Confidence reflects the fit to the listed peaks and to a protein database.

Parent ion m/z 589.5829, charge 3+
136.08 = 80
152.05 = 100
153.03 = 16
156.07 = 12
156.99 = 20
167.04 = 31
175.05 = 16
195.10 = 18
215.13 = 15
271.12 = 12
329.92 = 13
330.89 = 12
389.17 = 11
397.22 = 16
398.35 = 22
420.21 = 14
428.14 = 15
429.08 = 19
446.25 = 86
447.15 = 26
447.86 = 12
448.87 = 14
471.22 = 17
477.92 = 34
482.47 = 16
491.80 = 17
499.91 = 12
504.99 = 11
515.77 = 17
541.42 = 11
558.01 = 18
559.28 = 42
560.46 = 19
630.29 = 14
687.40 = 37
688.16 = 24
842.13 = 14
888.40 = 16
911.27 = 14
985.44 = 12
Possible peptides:
1. KESS[Phospho]NTDS[Phospho]AGALGTLR	25%
2. KES[Phospho]SNTDS[Phospho]AGALGTLR	20%
3. KES[Phospho]S[Phospho]NTDSAGALGTLR	15%
4. KESS[Phospho]NT[Phospho]DSAGALGTLR	15%
Positional isomers that this scan does not fully resolve.
Neutral mass: 1765.727 Da
Peak labels for the leading candidate: y1-H2O+ (156.99), y1+ (175.05), y3++ (195.10), y2-NH3+ (271.12), y3+ (389.17), y4-H2O+ (428.14), y4+ (446.25), y4+ isotope (447.15), b9-H3PO4++ (491.80), b8++ (504.99), y5+ (559.28), y5+ isotope (560.46), y6+ (630.29), y7+ (687.40), b7+ (842.13), b8-H3PO4+ (911.27)

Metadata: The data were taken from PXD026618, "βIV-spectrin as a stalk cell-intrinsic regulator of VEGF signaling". The biological material was derived from Mus musculus. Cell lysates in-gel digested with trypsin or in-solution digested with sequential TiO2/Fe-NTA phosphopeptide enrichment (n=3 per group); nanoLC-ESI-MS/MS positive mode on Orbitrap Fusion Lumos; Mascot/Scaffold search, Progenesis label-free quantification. Run on Orbitrap Fusion Lumos. Low-resolution MS/MS; allow 0.5 m/z on fragment masses.